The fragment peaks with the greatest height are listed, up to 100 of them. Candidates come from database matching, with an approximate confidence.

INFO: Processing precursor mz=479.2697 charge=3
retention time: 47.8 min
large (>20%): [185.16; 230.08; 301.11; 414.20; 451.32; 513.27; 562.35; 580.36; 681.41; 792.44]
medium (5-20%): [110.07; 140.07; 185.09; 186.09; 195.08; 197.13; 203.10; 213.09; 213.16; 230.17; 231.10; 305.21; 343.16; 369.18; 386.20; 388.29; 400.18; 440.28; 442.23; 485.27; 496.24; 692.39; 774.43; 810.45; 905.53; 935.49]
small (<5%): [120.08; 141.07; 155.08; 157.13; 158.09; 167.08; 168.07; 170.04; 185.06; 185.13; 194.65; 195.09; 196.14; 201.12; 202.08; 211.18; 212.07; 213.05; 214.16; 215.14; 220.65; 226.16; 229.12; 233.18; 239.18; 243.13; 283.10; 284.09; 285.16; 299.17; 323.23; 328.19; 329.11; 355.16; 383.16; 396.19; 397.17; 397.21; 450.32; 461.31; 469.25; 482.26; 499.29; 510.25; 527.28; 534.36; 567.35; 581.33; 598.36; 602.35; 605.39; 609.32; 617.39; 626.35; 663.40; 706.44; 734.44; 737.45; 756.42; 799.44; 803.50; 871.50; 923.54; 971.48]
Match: VLDNAIETEK[TMTpro] - 0.99
PTMs: a TMTpro tag on K10
Calculated monoisotopic mass: 1434.7891 Da
Precursor error: -1.2 ppm
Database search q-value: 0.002
Protein match: Spectrin beta chain (Sptbn1, A6JQC5)
Position in protein: 293-302
Measured neutral mass: 1434.787 Da
Fragment assignments: int AI-CO (157.13), int NA-CO (158.09), int AI (185.13), a2+ (185.16), int NA (186.09), int LD-CO (201.12), int DN-CO (202.08), int ET-CO (203.10), int ET-H2O (213.09), b2+ (213.16), int IE-CO (215.14), y1++ (226.16), int LD (229.12), int DN (230.08), int ET (231.10), int IE (243.13), int NAI (299.17), int DNA (301.11), tag ion (305.21), b3+ (328.19), int LDN (343.16), int LDNA (414.20), b4+ (442.23), y1+ (451.32), a5+ (485.27), b5-NH3+ (496.24), b5+ (513.27), y2-H2O+ (562.35), y2+ (580.36), a6+ (598.36), b6-NH3+ (609.32), b6+ (626.35), y3-H2O+ (663.40), y3+ (681.41), y4-H2O+ (792.44), y4+ (810.45), y5-H2O+ (905.53), y5+ (923.54)

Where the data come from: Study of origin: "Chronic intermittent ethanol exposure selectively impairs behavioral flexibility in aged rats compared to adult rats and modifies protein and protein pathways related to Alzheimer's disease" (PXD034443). The sample material stems from Rattus norvegicus. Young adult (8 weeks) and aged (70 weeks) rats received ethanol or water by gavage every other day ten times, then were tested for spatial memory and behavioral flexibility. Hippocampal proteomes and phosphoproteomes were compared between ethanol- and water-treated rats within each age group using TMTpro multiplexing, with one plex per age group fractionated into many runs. Conditions of this sample: material: hippocampus; time: young adult (8 weeks old at start); tmt mix: ethanol gavage and water gavage rats; fraction: 11. Proteins were subjected to digestion with trypsin. Instrument | Q Exactive HF.